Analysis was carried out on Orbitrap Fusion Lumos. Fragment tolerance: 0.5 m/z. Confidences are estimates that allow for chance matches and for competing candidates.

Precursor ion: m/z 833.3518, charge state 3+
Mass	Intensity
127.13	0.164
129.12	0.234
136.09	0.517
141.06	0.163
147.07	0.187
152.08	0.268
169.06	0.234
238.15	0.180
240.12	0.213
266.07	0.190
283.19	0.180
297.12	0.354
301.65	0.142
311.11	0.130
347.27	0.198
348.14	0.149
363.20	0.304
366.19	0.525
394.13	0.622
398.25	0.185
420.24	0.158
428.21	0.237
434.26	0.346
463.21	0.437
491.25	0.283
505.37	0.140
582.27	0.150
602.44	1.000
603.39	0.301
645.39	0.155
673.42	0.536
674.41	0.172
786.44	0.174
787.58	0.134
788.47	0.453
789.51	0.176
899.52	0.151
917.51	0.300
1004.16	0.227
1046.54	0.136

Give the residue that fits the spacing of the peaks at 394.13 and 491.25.
That is a gap of 97.12, so it matches proline (P) (residue mass 97.05).

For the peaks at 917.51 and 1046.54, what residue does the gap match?
Gap of 129.03 observed, consistent with residue mass 129.04 for glutamate (E).

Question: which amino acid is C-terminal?
Lysine, written K.

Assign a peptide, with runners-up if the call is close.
{"(pyro)-QQGPPPAPANDS(ph)DNEEDAPASSLK": "99%"}

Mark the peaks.
y1 (147.07) | y3 (347.27) | y4 (434.26) | y5 (505.37) | y6 (602.44) | y6^2 (301.65) | y7 (673.42) | y8 (788.47) | y9 (917.51) | y10 (1046.54) | b2 (240.12) | b3 (297.12) | b4 (394.13) | b5 (491.25) | y1-18 (129.12) | a4 (366.19) | a5 (463.21) | y6 13C (603.39) | y7 13C (674.41) | y8 13C (789.51)

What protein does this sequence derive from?
Protein TANC1 (Tanc1, Q0VGY8), residues 1425 to 1448.

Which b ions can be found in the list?
b2, b3, b4 and b5.

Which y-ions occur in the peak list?
y1, y3, y4, y5, y6, y7, y8, y9 and y10.

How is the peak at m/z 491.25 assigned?
Identity of m/z 491.25: b5 - the first 5 residues (QQGPP), charge 1+.